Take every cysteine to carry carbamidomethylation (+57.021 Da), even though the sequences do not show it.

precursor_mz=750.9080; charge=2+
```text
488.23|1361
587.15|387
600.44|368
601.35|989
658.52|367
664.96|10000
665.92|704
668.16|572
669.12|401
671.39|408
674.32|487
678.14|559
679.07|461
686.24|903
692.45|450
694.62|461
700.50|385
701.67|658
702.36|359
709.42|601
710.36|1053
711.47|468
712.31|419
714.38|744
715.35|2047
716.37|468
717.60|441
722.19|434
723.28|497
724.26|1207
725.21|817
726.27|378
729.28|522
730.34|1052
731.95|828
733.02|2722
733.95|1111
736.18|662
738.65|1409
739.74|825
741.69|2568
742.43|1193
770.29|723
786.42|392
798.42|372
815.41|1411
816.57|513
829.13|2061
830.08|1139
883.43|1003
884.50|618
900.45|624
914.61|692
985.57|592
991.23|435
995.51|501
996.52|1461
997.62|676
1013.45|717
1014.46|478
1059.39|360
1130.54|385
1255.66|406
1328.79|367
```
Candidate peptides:
1. ATPDMAVTLLEIAR	99%
Mods: none; Theoretical neutral mass: 1499.8018 Da; Precursor mass error: -0.2 ppm; Bond coverage: 9 of 13; Order not fixed by the main ion series: P3-M5, E11-I12, A13-R14
Marked peaks:
* 664.96 = y12^2
* 741.69 = precursor-H2O^2
* 715.35 = y13^2
* 815.41 = y7
* 488.23 = y4
* 601.35 = y5
* 686.24 = b7
* 714.38 = y6
* 1013.45 = b10
* 914.61 = y8
* 900.45 = b9
* 985.57 = y9
* 668.16 = b7-H2O
* 816.57 = y7+i
* 995.51 = b10-H2O
* 1014.46 = b10+i
* 1255.66 = b12
* 587.15 = b6
* 798.42 = y7-NH3
* 1328.79 = y12

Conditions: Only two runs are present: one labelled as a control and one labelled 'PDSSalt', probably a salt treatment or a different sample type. For digestion, trypsin was used. Fragmentation type: CID. Fragment tolerance: 0.5 m/z.